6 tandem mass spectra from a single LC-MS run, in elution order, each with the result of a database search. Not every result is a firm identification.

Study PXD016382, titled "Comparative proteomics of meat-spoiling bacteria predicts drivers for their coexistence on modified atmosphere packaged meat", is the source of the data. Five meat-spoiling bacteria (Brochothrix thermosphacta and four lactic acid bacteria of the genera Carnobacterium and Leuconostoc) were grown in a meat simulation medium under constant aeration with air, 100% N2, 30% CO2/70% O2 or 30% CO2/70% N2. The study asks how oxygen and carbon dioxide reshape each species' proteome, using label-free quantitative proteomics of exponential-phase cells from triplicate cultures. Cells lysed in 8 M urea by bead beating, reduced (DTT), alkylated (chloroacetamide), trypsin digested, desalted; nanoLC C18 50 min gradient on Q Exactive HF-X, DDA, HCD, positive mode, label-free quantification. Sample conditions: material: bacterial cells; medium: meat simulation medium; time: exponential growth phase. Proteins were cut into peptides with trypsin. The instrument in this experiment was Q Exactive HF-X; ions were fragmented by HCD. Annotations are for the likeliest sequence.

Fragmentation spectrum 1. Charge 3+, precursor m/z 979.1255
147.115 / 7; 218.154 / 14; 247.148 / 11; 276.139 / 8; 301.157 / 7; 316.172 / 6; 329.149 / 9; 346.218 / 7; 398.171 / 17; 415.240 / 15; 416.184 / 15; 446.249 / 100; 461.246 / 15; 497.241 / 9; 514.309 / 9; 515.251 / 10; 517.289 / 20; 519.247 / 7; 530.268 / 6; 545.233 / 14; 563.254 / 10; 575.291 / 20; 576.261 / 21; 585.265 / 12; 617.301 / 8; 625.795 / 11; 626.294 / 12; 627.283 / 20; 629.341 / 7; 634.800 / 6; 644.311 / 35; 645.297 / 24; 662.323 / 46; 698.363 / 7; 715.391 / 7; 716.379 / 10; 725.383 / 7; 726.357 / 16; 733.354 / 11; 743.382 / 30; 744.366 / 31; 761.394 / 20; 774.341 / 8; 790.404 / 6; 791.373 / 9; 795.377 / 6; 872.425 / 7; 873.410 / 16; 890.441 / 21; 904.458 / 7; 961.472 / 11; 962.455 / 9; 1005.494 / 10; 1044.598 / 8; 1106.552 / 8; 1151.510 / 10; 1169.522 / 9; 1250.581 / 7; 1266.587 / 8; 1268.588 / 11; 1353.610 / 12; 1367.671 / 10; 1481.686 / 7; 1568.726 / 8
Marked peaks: 147.115: y1 +K | 218.154: y2 +A | 446.249: y4 +PM | 517.289: y5 +A | 790.404: y7 +C(cam)L | 904.458: y8 +N | 1005.494: y9 +T | 1106.552: y10 +T | 1266.587: y11 +C(cam) | 1353.610: y12 +S | 1481.686: y14 +GA | 1568.726: y15 +S | 795.377: b7 | 1169.522: b11 | 585.265: b11++ | 1268.588: b12 +V | 634.800: b12++ | 1367.671: b13 +V | 662.323: b6-H2O | 1151.510: b11-H2O | 576.261: b11-H2O++ | 1250.581: b12-H2O | 625.795: b12-H2O++ | 626.294: b12-NH3++
Peptide candidates:
* VNHSELDGSETVVSGASC(cam)TTNC(cam)LAPMAK 90%
Cleavages seen: 15 of 27

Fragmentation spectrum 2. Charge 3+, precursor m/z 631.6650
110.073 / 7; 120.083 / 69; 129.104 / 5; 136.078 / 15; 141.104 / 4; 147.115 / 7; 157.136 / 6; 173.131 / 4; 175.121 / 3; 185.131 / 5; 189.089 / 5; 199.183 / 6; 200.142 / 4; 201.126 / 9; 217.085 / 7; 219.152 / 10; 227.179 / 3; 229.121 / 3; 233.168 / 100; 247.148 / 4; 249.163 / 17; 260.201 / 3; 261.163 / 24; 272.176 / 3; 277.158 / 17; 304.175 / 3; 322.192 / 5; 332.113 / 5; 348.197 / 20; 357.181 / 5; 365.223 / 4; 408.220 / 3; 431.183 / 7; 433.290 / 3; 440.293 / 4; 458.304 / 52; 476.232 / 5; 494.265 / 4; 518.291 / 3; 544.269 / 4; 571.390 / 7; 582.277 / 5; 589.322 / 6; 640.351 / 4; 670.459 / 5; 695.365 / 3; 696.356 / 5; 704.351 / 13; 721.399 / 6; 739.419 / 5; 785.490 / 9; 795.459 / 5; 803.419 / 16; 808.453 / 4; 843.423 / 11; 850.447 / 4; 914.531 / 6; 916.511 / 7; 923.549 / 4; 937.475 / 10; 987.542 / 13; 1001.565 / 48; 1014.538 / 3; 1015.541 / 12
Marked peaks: 147.115: y1 +K | 365.223: y3 +FA | 494.265: y4 +E | 721.399: y6 +NL | 850.447: y7 +E | 937.475: y8 +S | 185.131: b2 +AI | 322.192: b3 +H | 696.356: b7 | 843.423: b8 +F | 129.104: y1-H2O | 200.142: y2-H2O | 201.126: y2-NH3 | 348.197: y3-NH3 | 157.136: a2 | 357.181: internal ENL | 110.073: Imm-H | 120.083: Imm-F | 136.078: Imm-Y
Peptide candidates:
* AIHPGYGFLSENLEFAK 99%
Cleavages seen: 10 of 16

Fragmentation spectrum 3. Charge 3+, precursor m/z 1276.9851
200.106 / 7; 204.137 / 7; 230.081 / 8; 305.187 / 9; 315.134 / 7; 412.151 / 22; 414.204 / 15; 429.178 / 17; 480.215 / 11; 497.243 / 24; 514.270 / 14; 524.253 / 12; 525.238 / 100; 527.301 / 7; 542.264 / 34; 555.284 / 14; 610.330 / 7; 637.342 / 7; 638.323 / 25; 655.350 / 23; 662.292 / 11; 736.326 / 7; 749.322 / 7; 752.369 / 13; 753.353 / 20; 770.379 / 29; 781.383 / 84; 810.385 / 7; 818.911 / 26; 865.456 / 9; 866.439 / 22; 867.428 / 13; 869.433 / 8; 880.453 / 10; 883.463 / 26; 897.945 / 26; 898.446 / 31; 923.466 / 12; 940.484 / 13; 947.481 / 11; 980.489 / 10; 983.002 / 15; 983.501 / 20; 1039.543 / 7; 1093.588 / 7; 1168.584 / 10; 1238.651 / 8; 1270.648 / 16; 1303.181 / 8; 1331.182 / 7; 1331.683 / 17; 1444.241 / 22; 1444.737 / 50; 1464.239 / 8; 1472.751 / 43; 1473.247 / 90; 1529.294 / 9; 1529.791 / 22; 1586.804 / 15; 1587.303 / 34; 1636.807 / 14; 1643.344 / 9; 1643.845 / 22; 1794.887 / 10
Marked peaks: 204.137: y2 +GK | 305.187: y3 +T | 555.284: y5 +SY | 781.383: y7 +PE | 880.453: y8 +V | 1168.584: y10 +C(cam)K | 1636.807: y14 | 818.911: y14++ | 869.433: y15++ +T | 1794.887: y16 +G | 897.945: y16++ | 947.481: y17++ +V | 983.002: y18++ +A | 1039.543: y19++ +I | 1238.651: y24++ | 1331.182: y27++ +GGA | 1444.241: y29++ +PE | 1472.751: y30++ +G | 1529.294: y31++ +L | 1586.804: y32++ +D | 1643.344: y33++ +I | 200.106: b2 +QA | 315.134: b3 +D | 429.178: b4 +N | 542.264: b5 +I | 655.350: b6 +I | 770.379: b7 +D | 883.463: b8 +L | 940.484: b9 +G | 1464.239: y30-NH3++ | 412.151: b4-NH3 | 524.253: b5-H2O | 525.238: b5-NH3 | 637.342: b6-H2O | 638.323: b6-NH3 | 752.369: b7-H2O | 753.353: b7-NH3 | 865.456: b8-H2O | 866.439: b8-NH3 | 923.466: b9-NH3 | 514.270: a5 | 1270.648: parent-NH3+++ | 230.081: internal DN | 414.204: internal ADNI | 898.446: y16++ M+1 | 983.501: y18++ M+1 | 1331.683: y27++ M+1 | 1444.737: y29++ M+1 | 1473.247: y30++ M+1 | 1529.791: y31++ M+1 | 1587.303: y32++ M+1 | 1643.845: y33++ M+1
Peptide candidates:
* QADNIIDLGPEGGAGGGQVIAVGTPEEIC(cam)KVPESYTGK isolated at M+2 99%
Cleavages seen: 22 of 37

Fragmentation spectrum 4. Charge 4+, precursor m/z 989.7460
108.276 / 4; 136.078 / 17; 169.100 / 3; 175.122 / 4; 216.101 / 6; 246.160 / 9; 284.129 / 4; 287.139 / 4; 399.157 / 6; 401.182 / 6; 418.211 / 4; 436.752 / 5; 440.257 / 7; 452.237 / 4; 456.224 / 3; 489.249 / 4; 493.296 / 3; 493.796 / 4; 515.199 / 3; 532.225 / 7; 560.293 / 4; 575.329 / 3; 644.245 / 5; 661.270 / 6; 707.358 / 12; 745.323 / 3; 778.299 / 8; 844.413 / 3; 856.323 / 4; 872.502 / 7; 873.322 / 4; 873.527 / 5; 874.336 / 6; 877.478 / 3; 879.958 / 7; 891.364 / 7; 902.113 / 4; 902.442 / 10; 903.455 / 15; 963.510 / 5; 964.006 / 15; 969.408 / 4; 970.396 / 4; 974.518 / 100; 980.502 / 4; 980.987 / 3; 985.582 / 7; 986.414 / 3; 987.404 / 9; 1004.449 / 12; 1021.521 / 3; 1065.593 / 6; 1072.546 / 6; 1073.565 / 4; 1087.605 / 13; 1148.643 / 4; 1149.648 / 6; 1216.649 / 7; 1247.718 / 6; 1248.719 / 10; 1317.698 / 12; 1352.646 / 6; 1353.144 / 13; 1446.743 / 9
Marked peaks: 175.122: y1 +R | 903.455: y8 | 452.237: y8++ | 1073.565: y10 +VA | 745.323: b7 | 844.413: b8 +V
Peptide candidates:
* DSKDDAIVVC(cam)NMENIDPVGVHTGDSIVVAPSQTLSDR isolated at M+2 55%
* anything else 45%

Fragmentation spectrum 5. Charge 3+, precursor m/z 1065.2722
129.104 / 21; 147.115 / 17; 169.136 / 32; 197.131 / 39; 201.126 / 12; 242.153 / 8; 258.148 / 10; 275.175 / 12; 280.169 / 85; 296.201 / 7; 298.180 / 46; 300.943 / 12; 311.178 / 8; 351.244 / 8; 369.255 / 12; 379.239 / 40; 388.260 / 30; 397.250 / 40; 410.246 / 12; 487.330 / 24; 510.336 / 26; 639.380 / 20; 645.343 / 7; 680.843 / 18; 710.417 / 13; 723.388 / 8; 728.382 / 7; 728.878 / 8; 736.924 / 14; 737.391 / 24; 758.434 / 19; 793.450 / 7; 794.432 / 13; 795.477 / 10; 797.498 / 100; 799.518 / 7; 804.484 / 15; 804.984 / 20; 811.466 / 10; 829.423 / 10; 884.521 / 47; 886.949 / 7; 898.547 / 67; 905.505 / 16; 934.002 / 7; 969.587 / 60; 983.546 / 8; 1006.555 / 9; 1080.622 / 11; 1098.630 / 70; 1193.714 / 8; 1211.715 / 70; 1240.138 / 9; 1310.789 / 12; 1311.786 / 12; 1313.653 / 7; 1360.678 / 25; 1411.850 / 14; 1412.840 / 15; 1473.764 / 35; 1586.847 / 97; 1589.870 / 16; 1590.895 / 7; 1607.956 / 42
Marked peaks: 147.115: y1 +K | 275.175: y2 +Q | 388.260: y3 +L | 487.330: y4 +V | 797.498: y7 +PNV | 898.547: y8 +T | 969.587: y9 +A | 1098.630: y10 +E | 1211.715: y11 +I | 1310.789: y12 +V | 1607.956: y15 +PVT | 804.484: y15++ | 645.343: b6 | 758.434: b7 +I | 905.505: b8 +F | 1006.555: b9 +T | 1360.678: b13 | 680.843: b13++ | 1473.764: b14 +L | 737.391: b14++ | 1586.847: b15 +I | 129.104: y1-H2O | 258.148: y2-NH3 | 1080.622: y10-H2O | 1193.714: y11-H2O | 795.477: y15-H2O++ | 728.382: b14-H2O++ | 934.002: b18-NH3++ | 169.136: internal PV-CO | 197.131: internal PV | 201.126: internal VT | 242.153: internal QI | 280.169: internal PVT-H2O | 298.180: internal PVT | 311.178: internal PNV | 397.250: internal PVTV | 410.246: internal PNVV | 510.336: internal PVTVI | 639.380: internal PVTVIE | 728.878: b14-H2O++ M+1 | 804.984: y15++ M+1 | 1311.786: y12 M+1
Peptide candidates:
* KVGMTQIFTAN(-nh3)GELIPVTVIEATPNVVLQK 70%
* anything else 30%

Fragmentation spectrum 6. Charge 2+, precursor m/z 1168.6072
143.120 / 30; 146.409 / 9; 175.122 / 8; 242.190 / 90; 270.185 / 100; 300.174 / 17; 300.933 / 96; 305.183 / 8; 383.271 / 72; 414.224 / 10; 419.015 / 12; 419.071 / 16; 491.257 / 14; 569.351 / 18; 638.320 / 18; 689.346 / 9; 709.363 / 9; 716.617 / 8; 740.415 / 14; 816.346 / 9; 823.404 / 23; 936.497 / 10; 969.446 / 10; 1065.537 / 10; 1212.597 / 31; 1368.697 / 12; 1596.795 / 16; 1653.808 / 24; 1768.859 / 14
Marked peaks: 305.183: y3 +GTK | 491.257: y5 +AD | 638.320: y6 +F | 709.363: y7 +A | 823.404: y8 +N | 936.497: y9 +L | 1065.537: y10 +E | 1212.597: y11 +F | 1368.697: y13 +GV | 1596.795: y15 +PM | 1653.808: y16 +G | 270.185: b2 +(cam)-LV | 383.271: b3 +I | 569.351: b4 +W | 740.415: b6 +NG | 143.120: a1 | 242.190: a2 | 300.174: internal IW
Peptide candidates:
* (cam)-LVIWNGPMGVFELNAFADGTK 75%
* anything else 25%